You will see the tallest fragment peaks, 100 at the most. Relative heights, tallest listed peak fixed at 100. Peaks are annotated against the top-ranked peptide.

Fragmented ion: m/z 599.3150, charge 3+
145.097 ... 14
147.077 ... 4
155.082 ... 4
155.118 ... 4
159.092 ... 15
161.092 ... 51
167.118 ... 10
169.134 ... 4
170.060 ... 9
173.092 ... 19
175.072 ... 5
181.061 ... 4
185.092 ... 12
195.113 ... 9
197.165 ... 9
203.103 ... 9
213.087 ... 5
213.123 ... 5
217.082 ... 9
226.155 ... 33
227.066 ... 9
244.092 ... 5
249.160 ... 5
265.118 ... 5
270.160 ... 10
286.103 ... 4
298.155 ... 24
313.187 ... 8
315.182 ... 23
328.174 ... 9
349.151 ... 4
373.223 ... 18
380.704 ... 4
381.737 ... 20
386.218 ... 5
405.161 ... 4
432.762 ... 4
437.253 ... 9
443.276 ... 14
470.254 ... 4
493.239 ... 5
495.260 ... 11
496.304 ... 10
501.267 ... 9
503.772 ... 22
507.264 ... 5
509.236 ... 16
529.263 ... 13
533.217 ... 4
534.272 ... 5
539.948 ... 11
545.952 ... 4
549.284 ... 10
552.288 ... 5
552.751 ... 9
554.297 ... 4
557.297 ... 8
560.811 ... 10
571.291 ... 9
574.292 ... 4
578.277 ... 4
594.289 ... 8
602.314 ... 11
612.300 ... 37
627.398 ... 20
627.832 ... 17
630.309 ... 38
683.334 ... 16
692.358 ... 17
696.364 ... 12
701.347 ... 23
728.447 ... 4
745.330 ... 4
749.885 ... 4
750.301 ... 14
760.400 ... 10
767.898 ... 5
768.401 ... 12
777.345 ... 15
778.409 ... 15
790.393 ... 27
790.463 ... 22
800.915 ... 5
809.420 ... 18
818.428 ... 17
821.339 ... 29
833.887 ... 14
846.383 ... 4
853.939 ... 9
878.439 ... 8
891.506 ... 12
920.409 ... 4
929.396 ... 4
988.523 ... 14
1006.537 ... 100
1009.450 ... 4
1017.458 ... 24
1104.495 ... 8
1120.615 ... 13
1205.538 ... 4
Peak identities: 161.09 y2, 790.39 y8, 315.18 b2, 443.28 b3, 627.40 b5, 790.46 b6, 891.51 b7, 1006.54 b8, 503.77 b8²⁺, 767.90 b13²⁺, 818.43 b14²⁺, 853.94 b15²⁺, 298.16 b2-NH3, 496.30 b4-H2O, 437.25 b7-H2O²⁺, 988.52 b8-H2O, 495.26 b8-NH3²⁺, 809.42 b14-H2O²⁺, 313.19 internal-PKS, 386.22 internal-WKA, 405.16 internal-SSET, 529.26 internal-PKSSE, 630.31 internal-PKSSET, 159.09 immonium W
Interpretation: KWKALYTDPKSSETAA, high, 99%
Molecular formula: C81H126N20O26; Mass error: +4.4 ppm; Intensity explained: 40%; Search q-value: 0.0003; Protein's organism: Mus musculus; Observed mass: 1794.923 Da; Residues the ladder does not order: K1-W2, A4-L5, P9-E13

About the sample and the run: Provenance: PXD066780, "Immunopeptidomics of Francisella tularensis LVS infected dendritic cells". No protease step here; the peptides were measured undigested. Measurements were performed with Q Exactive as the instrument.